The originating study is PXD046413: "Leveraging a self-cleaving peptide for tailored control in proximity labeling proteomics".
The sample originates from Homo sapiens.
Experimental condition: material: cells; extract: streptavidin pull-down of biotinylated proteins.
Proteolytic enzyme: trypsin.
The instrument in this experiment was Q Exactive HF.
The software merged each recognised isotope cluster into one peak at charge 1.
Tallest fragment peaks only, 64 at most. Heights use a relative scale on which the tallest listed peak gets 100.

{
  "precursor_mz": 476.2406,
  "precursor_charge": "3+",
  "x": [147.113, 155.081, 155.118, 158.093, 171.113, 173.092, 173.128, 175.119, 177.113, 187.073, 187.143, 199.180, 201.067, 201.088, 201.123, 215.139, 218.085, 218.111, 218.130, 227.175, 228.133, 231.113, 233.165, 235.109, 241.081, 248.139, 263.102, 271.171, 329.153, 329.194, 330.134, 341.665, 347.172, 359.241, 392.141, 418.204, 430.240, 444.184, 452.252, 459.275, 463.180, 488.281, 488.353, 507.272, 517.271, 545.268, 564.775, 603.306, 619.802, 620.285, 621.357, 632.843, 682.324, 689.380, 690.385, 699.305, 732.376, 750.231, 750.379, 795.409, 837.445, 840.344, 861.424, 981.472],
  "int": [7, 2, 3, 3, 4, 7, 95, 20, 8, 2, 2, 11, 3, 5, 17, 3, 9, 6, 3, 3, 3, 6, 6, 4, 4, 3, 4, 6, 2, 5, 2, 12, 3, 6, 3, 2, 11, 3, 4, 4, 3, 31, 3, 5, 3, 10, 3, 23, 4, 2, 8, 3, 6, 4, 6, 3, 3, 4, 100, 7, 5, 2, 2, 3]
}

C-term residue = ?
Arginine, written R.

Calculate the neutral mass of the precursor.
Computed: 1425.700 Da. Method: (m/z − 1.00728) × 3.

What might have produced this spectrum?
{"AVQFADLHDTPGR": "almost certain, 99%"}

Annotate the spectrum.
y1 175.119; y3 329.194; y4 430.240; y5 545.268; y6 682.324; y6^2 341.665; y7 795.409; y9 981.472; y10^2 564.775; b2 171.113; b5 517.271; y1-17 158.093; y11-18^2 619.802; y11-17^2 620.285

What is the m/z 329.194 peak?
The peak at m/z 329.194 is y3: the last 3 residues (PGR), charge 1+.

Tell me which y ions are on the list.
y1, y3, y4, y5, y6, y7, y9 and y10.

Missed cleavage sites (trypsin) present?
No missed sites.

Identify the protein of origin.
Acetyl-CoA carboxylase 1 (ACACA, Q13085), residues 2183 to 2195.